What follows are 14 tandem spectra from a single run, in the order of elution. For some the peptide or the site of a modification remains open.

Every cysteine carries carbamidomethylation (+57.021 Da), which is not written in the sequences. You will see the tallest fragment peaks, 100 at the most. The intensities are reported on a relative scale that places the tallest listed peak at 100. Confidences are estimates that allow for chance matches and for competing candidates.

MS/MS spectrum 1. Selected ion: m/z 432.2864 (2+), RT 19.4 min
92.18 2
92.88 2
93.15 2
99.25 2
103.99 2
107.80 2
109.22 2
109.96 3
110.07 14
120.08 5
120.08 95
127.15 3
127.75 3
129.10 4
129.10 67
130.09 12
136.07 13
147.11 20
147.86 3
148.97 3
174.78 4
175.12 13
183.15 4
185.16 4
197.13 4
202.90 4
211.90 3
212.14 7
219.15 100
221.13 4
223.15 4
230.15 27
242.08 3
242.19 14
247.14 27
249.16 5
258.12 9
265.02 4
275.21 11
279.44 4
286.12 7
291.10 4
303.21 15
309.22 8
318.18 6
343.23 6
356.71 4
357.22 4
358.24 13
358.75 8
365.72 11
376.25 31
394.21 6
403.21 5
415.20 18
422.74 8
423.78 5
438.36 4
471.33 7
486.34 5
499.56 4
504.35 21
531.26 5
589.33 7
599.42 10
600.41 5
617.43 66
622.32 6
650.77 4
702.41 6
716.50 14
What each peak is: y(1) (147.11); y(2) (275.21); y(3) (376.25); y(4) (504.35); y(5) (617.43); y(5)++ (309.22); y(6) (716.50); y(6)++ (358.75); b(2) (247.14); y(1)-H2O (129.10); y(1)-NH3 (130.09); y(3)-H2O (358.24); y(4)-H2O (486.34); y(5)-H2O (599.42); y(5)-NH3 (600.41); a(2) (219.15); int KT-H2O (212.14); int KT (230.15); int LK (242.19); int LKT (343.23); int LKTK (471.33); immonium F (120.08)
Interpretation: FVLKTKK, 95%

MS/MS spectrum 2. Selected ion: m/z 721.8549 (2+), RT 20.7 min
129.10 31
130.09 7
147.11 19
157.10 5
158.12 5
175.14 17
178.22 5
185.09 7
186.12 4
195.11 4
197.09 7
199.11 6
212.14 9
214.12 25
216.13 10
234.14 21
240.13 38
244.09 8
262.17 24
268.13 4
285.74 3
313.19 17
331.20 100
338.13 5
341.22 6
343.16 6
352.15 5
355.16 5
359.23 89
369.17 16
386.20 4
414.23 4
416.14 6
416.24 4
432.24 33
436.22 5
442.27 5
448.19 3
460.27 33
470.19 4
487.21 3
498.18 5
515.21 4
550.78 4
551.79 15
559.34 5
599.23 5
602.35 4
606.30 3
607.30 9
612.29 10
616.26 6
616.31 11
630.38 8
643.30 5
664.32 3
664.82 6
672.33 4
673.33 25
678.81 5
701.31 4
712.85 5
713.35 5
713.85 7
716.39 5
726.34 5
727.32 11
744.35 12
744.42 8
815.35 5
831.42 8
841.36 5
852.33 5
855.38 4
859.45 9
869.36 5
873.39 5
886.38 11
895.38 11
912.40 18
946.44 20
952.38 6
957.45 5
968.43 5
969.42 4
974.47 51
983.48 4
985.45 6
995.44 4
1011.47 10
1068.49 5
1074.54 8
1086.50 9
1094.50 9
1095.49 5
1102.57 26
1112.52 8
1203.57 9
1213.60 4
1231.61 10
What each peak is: nothing assigned
Interpretation: unassigned

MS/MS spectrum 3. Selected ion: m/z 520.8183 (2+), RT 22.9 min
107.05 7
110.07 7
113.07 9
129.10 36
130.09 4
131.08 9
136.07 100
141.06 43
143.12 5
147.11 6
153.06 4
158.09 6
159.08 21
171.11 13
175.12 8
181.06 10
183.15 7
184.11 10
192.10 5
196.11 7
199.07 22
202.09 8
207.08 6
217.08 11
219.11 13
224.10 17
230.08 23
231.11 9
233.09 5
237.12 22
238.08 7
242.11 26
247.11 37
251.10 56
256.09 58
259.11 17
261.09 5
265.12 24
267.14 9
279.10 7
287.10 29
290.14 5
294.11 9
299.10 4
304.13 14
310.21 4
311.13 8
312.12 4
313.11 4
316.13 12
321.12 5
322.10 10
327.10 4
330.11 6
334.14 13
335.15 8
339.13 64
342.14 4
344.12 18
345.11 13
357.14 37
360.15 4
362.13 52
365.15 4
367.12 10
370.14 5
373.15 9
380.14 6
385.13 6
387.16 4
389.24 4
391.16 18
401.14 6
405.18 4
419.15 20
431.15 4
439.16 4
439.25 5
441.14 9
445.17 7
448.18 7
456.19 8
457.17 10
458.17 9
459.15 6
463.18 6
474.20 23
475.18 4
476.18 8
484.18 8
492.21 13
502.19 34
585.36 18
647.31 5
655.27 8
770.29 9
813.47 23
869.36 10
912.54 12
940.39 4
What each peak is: nothing assigned
Interpretation: unassigned

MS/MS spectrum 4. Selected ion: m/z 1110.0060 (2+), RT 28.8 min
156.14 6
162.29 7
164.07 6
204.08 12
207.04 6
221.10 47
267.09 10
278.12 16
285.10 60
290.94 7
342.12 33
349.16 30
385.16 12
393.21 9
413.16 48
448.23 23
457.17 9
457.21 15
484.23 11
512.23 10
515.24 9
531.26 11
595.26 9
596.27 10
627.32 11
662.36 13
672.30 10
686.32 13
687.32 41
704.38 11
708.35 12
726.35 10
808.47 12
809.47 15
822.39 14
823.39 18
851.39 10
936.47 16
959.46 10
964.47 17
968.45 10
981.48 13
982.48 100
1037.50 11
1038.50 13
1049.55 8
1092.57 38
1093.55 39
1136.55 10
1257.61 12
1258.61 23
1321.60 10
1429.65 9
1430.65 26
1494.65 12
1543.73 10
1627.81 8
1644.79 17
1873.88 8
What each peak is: y(3) (457.21); y(5) (672.30); y(12) (1321.60); b(2) (285.10); b(3) (342.12); b(4) (413.16); b(5) (512.23); b(7) (726.35); y(3)-CH4SO (393.21); y(7)-CH4SO (822.39); y(12)-CH4SO (1257.61); y(19)-NH3++ (959.46); b(2)-CH4SO (221.10); b(2)-H2O (267.09); b(3)-CH4SO (278.12); b(4)-CH4SO (349.16); b(5)-CH4SO (448.23); b(6)-H2O (595.26); b(7)-CH4SO (662.36); b(7)-H2O (708.35); b(15)-H2O (1430.65); a(4) (385.16); a(5) (484.23)
Interpretation: M(+15.99)HGAVTLGDGGALHDVTNM(+15.99)YK, 90%

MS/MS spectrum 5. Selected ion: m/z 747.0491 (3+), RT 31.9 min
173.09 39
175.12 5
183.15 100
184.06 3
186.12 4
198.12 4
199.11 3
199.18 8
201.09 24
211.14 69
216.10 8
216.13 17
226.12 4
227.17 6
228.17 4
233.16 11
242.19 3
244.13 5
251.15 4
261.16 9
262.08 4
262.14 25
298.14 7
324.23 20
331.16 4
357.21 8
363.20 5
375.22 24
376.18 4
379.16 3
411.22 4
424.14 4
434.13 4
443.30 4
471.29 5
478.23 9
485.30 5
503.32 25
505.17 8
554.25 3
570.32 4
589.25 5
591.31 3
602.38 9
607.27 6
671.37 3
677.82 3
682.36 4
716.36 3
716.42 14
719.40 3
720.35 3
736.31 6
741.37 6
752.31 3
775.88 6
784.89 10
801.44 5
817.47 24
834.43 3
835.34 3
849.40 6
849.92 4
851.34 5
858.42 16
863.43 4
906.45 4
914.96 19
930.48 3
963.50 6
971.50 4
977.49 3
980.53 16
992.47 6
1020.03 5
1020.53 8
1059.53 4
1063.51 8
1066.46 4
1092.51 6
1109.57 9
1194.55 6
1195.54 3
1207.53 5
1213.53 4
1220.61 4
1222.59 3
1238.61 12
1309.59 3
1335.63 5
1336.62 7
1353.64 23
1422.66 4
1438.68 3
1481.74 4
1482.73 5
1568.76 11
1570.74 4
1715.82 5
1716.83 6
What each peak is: nothing assigned
Interpretation: no confident match

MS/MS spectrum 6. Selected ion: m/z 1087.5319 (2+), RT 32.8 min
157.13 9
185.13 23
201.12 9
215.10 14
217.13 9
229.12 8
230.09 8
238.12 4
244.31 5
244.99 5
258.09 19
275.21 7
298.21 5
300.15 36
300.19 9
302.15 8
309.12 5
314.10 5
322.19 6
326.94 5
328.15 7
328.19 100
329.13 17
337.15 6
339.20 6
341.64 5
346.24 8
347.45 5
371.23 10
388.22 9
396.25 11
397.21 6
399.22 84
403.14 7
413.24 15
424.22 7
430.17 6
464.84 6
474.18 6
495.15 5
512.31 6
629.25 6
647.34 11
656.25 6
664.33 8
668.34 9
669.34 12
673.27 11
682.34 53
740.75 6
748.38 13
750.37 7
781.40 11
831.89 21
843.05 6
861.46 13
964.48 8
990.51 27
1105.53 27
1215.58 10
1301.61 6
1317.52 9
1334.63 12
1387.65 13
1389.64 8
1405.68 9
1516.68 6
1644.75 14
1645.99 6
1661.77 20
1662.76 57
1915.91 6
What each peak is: nothing assigned
Interpretation: no confident match
Part of the spectrum fits: VDIAIPCATQNELTGEDAKK [z=2] - b(2) (215.10); y(2) (275.21); b(3) (328.19); y(3) (346.24); b(4) (399.22); b(5) (512.31); y(6) (647.34); y(7) (748.38); y(8) (861.46); y(9) (990.51)

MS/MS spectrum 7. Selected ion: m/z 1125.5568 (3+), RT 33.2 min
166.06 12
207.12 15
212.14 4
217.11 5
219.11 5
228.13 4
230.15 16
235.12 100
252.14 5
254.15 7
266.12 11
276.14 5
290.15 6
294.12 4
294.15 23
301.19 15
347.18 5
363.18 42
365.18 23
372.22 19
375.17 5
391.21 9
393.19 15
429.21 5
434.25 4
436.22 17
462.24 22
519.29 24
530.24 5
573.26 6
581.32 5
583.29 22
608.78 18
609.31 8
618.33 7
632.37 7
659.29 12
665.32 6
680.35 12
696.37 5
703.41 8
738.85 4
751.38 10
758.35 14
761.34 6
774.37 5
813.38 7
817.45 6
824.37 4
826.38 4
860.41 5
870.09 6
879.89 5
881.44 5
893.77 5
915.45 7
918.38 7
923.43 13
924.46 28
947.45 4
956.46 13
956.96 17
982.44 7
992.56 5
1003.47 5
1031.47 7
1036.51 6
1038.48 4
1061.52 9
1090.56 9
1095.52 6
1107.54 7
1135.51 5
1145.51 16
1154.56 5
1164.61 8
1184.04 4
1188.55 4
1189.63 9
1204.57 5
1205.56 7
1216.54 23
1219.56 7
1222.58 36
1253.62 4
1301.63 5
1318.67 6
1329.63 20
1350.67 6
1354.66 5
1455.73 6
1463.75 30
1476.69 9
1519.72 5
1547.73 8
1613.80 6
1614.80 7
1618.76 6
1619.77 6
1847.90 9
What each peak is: y(2) (294.15); y(3) (365.18); y(4) (436.22); y(5) (583.29); y(6) (696.37); y(8) (881.44); y(10) (1154.56); y(11) (1253.62); y(13) (1519.72); y(17)++ (956.46); b(6) (703.41); b(9) (992.56); b(11) (1164.61); b(14) (1463.75); b(20)++ (1061.52); b(30)++ (1614.80); y(2)-CH4SO (230.15); y(2)-H2O (276.14); y(3)-CH4SO (301.19); y(4)-CH4SO (372.22); y(5)-CH4SO (519.29); y(6)-CH4SO (632.37); y(8)-CH4SO (817.45); y(10)-CH4SO (1090.56); y(11)-CH4SO (1189.63); y(12)-CH4SO (1318.67); y(13)-CH4SO (1455.73); y(15)-CH4SO (1613.80); y(17)-CH4SO (1847.90); y(17)-CH4SO++ (924.46); y(17)-H2O++ (947.45); y(17)++ M+1 (956.96)
Interpretation: IKPHQVFAAGDLADPHGTHEVCLNAIFAAM(+15.99)K, 90%

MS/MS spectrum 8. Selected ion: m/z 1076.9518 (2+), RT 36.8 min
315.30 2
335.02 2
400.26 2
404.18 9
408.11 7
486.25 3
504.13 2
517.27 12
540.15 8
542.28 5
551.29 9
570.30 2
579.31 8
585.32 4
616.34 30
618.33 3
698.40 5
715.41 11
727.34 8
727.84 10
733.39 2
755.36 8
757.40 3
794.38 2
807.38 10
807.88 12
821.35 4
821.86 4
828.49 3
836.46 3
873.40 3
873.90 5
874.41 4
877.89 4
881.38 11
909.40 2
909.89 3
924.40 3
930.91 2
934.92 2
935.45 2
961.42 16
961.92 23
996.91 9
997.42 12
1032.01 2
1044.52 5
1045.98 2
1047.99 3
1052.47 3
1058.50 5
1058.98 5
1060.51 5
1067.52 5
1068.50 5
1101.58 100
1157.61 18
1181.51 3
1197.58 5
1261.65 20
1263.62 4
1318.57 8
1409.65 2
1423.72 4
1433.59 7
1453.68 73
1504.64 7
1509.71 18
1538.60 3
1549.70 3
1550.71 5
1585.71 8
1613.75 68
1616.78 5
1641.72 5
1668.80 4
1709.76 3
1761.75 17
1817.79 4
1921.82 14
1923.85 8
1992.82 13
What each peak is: nothing assigned
Interpretation: not identified

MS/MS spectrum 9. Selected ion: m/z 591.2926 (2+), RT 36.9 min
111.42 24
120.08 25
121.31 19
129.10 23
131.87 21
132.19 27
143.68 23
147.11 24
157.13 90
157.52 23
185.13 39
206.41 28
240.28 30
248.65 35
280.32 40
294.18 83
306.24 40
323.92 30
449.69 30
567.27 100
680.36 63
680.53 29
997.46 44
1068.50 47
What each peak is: nothing assigned
Interpretation: none found

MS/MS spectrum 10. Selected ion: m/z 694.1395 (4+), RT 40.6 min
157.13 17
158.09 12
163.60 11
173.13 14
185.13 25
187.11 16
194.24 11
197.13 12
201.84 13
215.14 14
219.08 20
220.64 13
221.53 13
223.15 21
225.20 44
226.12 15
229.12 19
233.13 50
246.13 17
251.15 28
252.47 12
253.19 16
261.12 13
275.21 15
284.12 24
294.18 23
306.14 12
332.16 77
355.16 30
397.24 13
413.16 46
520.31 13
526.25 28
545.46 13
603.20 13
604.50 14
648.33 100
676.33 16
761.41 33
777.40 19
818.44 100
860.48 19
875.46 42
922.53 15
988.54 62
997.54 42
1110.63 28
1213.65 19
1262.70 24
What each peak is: nothing assigned
Interpretation: none found
Part of the spectrum fits: LAM(+15.99)LPGEEIIHVLPQEFK [z=3] - b(2) (185.13); y(2) (294.18); b(3) (332.16); y(5) (648.33); y(6) (761.41); y(8) (997.54); y(9) (1110.63)

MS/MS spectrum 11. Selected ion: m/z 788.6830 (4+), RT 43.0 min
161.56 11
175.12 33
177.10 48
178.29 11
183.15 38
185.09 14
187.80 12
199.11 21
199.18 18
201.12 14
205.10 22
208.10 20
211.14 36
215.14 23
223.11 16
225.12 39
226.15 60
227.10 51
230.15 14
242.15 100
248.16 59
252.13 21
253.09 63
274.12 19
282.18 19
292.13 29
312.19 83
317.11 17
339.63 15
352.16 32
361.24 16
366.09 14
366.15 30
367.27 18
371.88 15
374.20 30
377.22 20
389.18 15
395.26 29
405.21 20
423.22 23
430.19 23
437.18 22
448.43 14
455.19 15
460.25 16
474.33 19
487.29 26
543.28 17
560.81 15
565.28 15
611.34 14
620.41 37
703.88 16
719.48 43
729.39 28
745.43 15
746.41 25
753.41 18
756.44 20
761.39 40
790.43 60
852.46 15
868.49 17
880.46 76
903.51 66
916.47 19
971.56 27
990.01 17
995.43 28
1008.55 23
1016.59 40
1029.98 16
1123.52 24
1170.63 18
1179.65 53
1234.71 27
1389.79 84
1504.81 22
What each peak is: y(2) (248.16); y(3) (361.24); y(4) (474.33); y(7) (790.43); y(8) (903.51); y(9) (1016.59); y(10) (1179.65); y(12) (1389.79); y(13) (1504.81); b(2) (242.15); b(4) (460.25); y(2)-H2O (230.15); b(2)-NH3 (225.12); int PLA (282.18); int SND (317.11); int VHD (352.16); int AFM(+15.99) (366.15); int PLY (374.20); int PLAI (395.26); int ISND (430.19); int AFM(+15.99)A (437.18); int PLYI (487.29); int PKPLAI (620.41)
Interpretation: IQAFM(+15.99)ANPKPLAIVHDPLYIISNDLLTK, 90%

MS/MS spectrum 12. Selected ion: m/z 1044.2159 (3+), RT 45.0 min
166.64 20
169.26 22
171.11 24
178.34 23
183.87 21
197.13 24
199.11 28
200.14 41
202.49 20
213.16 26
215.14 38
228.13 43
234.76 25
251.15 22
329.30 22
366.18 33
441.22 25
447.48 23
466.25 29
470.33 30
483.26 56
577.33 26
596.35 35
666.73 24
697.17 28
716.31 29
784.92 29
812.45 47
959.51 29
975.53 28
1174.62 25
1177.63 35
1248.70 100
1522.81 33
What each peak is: y(4) (483.26); y(5) (596.35); y(12) (1248.70); b(2) (228.13); b(7) (812.45); b(8) (959.51); b(10) (1177.63); a(2) (200.14)
Interpretation: NLDKEIVFFAVGFETTAPSNALAVLHAQK, 90%

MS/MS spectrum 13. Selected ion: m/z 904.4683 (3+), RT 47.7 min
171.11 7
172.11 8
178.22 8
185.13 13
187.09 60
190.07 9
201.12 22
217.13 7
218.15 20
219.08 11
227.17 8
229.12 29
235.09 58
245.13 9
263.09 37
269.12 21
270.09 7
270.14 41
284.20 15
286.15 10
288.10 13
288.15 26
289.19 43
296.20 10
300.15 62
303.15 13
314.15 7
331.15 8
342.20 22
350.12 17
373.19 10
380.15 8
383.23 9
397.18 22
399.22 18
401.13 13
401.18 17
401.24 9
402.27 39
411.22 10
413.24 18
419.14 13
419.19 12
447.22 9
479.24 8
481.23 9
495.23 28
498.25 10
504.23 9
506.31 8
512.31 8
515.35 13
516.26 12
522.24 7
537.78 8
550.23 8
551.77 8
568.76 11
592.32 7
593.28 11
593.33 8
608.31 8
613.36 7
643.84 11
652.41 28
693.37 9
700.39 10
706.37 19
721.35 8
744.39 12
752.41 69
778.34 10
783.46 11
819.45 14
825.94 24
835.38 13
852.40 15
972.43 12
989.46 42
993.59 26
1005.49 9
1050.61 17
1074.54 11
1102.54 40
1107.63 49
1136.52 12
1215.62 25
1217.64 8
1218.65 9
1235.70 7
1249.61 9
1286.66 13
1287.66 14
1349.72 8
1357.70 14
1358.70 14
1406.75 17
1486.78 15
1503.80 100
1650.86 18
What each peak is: y(2) (218.15); y(3) (289.19); y(4) (402.27); y(5) (515.35); y(6) (652.41); y(7) (783.46); y(9) (993.59); y(10) (1050.61); y(11) (1107.63); y(12) (1235.70); y(14) (1406.75); y(15) (1503.80); y(15)++ (752.41); y(16) (1650.86); y(16)++ (825.94); b(2) (263.09); b(3) (350.12); b(5) (550.23); b(7) (778.34); y(2)-NH3 (201.12); y(12)-NH3 (1218.65); y(15)-NH3 (1486.78); b(4)-H2O (419.14); a(2) (235.09); a(5) (522.24); int PGN (269.12); int SSL-H2O (270.14); int LAV (284.20); int SSL (288.15); int DLA (300.15); int LLD (342.20); int PGNQ (397.18); int DLAV (399.22); int SSLL (401.24); int LDLA (413.24); int MSSL (419.19); int PLMH (479.24); int PLMHI (592.32)
Interpretation: MMSSLLDLAVFPGNQGGPLMHIIAAK, 99%

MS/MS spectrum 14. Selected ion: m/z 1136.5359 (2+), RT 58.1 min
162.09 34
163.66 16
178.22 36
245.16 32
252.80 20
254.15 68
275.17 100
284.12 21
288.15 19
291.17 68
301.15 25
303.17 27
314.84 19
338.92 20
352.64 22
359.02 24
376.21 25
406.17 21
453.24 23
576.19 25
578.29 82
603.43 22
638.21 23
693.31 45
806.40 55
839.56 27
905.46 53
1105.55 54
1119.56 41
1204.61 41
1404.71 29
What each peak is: nothing assigned
Interpretation: unassigned

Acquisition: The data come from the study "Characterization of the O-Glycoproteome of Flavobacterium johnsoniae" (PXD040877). Organism of origin: Flavobacterium johnsoniae UW101. Experimental condition: strain: UW101; material: soluble fraction; extract: SDS-PAGE gel bands, trypsin digest. The protease here was trypsin. The instrument in this experiment was Orbitrap Fusion Lumos.